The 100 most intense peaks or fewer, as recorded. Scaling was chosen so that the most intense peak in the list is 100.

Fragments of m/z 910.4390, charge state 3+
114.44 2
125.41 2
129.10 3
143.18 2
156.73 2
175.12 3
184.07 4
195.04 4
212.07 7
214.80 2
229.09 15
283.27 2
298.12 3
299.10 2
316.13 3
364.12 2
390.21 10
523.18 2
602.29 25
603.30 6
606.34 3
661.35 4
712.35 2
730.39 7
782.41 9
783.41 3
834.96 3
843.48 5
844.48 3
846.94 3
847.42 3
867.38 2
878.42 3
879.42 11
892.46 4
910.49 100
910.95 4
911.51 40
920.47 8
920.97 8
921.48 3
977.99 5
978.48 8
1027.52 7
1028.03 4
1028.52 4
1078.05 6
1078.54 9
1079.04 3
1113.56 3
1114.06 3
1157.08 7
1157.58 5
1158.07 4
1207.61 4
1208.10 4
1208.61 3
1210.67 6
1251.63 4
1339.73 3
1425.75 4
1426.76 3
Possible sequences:
* NNSTSATVDGDELSQGPNVLKPDSQR (0.99)
Modifications: none
Theoretical neutral mass: 2728.2900 Da
Intensity explained: 42%
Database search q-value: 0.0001
Protein match: Bis(5'-adenosyl)-triphosphatase (HNT2, P49775)
Protein positions: 148-173
Observed mass: 2728.295 Da
Ion assignments:
| m/z | ion |
|---|---|
| 175.12 | y1 |
| 390.21 | y3 |
| 602.29 | y5 |
| 730.39 | y6 |
| 843.48 | y7 |
| 1210.67 | y11 |
| 1425.75 | y13 |
| 920.47 | y17^2+ |
| 977.99 | y18^2+ |
| 1027.52 | y19^2+ |
| 1078.05 | y20^2+ |
| 1113.56 | y21^2+ |
| 1157.08 | y22^2+ |
| 1207.61 | y23^2+ |
| 229.09 | b2 |
| 316.13 | b3 |
| 661.35 | y12-NH3^2+ |
| 212.07 | b2-NH3 |
| 298.12 | b3-H2O |
| 299.10 | b3-NH3 |
| 603.30 | y5 iso1 |
| 844.48 | y7 iso1 |
| 920.97 | y17^2+ iso1 |
| 921.48 | y17^2+ iso2 |
| 978.48 | y18^2+ iso1 |
| 1028.03 | y19^2+ iso1 |
| 1114.06 | y21^2+ iso1 |
| 1157.58 | y22^2+ iso1 |
| 1158.07 | y22^2+ iso2 |
| 1426.76 | y13 iso1 |

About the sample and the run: Species of origin: Saccharomyces cerevisiae. The sample: material: mitochondria; genotype: fmp40 deletion; method: Orbitrap Exploris 480, DDA positive mode. The proteins underwent trypsin digestion. Peptides were fragmented with HCD.